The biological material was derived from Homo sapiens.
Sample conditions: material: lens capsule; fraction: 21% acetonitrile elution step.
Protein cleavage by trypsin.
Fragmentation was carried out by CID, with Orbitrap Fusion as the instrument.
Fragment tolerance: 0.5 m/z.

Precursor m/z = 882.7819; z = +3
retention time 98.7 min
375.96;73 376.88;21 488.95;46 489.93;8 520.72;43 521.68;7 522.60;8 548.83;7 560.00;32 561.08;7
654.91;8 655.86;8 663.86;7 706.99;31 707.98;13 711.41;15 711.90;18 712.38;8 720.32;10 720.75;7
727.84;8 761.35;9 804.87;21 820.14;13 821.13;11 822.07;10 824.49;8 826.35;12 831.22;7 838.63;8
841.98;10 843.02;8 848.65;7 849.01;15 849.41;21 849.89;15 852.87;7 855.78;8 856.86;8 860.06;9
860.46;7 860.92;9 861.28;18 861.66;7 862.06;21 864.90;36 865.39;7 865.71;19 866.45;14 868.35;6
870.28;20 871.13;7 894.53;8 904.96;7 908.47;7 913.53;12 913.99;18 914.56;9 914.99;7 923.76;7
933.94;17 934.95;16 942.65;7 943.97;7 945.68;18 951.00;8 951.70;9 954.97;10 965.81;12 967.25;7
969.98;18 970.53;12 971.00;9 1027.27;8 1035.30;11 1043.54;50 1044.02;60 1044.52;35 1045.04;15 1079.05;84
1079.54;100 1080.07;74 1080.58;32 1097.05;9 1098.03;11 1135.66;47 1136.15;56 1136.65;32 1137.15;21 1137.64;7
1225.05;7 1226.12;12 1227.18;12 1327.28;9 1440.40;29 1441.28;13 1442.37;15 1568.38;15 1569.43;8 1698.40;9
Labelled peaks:
- 375.96: y1 +K(tmt)
- 488.95: y2 +L
- 560.00: y3 +A
- 706.99: y4 +M(ox)
- 820.14: y5 +L
- 933.94: b6
- 1097.05: b7 +Y
- 1226.12: b8 +E
- 1327.28: b9 +T
- 663.86: b9++
- 1440.40: b10 +L
- 720.75: b10++
- 1568.38: b11 +Q
- 849.41: b12++ +E
- 913.99: b13++ +E
- 970.53: b14++ +L
- 1044.02: b15++ +M(ox)
- 1079.54: b16++ +A
- 1136.15: b17++ +L
- 376.88: y1 isotope
- 489.93: y2 isotope
- 561.08: y3 isotope
- 707.98: y4 isotope
- 1441.28: b10 isotope
- 1569.43: b11 isotope
Proposed sequence: (tmt)-SDLEMQ(deam)YETLQEELM(ox)ALK(tmt)
How sure: 0.55
Runners-up: (tmt)-SDLEMQYETLQ(deam)EELM(ox)ALK(tmt) (0.35)
Protein match: Keratin, type I cytoskeletal 9 (KRT9, P35527) | Location: 272-289 | Taxon: Homo sapiens | Neutral mass: 2645.324 Da